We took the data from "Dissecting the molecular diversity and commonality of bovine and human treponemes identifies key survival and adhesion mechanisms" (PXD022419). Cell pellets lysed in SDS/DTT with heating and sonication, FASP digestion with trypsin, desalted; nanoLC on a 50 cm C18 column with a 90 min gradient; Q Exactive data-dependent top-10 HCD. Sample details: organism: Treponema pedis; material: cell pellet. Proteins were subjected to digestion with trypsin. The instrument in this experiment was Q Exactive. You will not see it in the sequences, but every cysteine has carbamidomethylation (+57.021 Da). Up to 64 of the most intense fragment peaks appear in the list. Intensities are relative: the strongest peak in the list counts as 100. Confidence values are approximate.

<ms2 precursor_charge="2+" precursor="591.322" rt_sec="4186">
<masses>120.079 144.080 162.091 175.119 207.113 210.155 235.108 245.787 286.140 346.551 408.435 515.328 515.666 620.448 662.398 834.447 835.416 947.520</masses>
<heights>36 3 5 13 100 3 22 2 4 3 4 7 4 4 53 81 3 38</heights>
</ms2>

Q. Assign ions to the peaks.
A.
207.113  a2
834.447  y7
662.398  y5
947.520  y8
120.079  immonium F
235.108  b2
175.119  y1
515.328  y4
286.140  internal LGD

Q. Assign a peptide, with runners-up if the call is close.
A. SFLGDFLNLR, firm, 99%

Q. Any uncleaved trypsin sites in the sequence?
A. None.

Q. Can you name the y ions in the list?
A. y1, y4, y5, y7 and y8.